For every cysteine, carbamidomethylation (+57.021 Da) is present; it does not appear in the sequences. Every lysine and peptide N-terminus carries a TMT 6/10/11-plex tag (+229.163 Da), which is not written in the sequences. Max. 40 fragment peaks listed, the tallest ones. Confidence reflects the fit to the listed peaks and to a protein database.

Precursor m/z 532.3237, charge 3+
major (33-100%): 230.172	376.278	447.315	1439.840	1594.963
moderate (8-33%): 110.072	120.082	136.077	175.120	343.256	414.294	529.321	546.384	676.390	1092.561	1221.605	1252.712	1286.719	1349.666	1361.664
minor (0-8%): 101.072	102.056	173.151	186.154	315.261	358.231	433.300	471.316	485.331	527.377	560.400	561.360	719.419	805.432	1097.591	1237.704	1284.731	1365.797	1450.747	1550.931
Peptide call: IAAILTAEQGK with a sodium ion in place of a proton (+21.982 Da) (unlocalised) (40%); alternatively something else (60%)
Interpreted peaks: 376.278 (y1) | 433.300 (y2) | 561.360 (y3) | 1252.712 (y10) | 343.256 (b1) | 414.294 (b2) | 485.331 (b3) | 315.261 (a1) | 1594.963 (prec) | 101.072 (imm. Q) | 230.172 (whole tag)

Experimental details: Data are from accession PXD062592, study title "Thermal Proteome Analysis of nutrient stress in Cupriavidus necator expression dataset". Material from Cupriavidus necator H16 was analysed. Experimental condition: strain: H16; material: cells. Proteins were digested with trypsin. The instrument in this experiment was Q Exactive. Processing: isotope clusters collapsed and converted to charge 1; other peaks left as measured.